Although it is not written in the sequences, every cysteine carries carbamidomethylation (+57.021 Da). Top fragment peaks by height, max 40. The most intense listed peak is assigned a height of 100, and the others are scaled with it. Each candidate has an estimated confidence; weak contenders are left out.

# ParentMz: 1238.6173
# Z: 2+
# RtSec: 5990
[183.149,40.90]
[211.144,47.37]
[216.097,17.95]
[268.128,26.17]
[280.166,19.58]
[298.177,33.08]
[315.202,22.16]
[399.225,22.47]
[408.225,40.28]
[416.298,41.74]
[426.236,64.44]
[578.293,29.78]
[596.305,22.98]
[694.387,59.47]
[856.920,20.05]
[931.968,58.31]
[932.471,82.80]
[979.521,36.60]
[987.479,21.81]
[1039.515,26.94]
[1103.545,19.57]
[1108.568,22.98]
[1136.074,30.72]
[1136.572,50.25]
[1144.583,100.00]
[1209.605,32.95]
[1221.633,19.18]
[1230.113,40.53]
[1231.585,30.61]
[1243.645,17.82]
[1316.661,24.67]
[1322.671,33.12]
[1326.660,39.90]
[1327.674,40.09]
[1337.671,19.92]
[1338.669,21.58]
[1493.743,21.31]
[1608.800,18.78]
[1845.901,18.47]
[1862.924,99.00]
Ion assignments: 416.298: y3 +RLK, 694.387: y5 +YD, 979.521: y8 +GLD, 1108.568: y9 +E, 1209.605: y10 +T, 1337.671: y11 +Q, 1493.743: y13 +GV, 1862.924: y17, 931.968: y17++, 1039.515: y19++ +SQ, 1144.583: y21++ +PL, 399.225: b4, 1845.901: y17-NH3, 987.479: y18-NH3++, 1136.074: y21-NH3++, 268.128: b3-H2O, 596.305: b6-H2O, 1230.113: prec-NH3++, 183.149: int. PL-CO, 211.144: int. PL, 216.097: int. SQ, 280.166: int. PLS-H2O, 298.177: int. PLS, 426.236: int. PLSQ, 932.471: y17++ isotope, 1136.572: y21-NH3++ isotope, 1338.669: y11 isotope
Top candidate: STPLSQPSANGVQTEGLDYDRLK
Estimated confidence: 0.90
Mods: none
Elemental formula: C105H170N30O39
Precursor mass error: -1.7 ppm
Matched intensity: 75%
Bonds covered: 10 of 22
Protein: Protein enabled homolog (ENAH, Q8N8S7)
Position in protein: 537-559
Protein's organism: Homo sapiens
Precursor neutral mass: 2475.220 Da
Order taken from the database: S1-T2, P3-L4, S5-Q6, P7-N10, G11-V12, G16-D18, Y19-D20, R21-K23

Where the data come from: The sample was taken from Homo sapiens. Conditions of this sample: material: cultured cells; method: SILAC triplex (light, medium, heavy), Q Exactive HCD DDA; mixed cell types: embryonic stem cells, embryonic stem cell-derived MSC, bone marrow-derived MSC; extract: nuclear protein fraction; fraction: 2. The proteins had been digested by trypsin. Precursors were fragmented using HCD.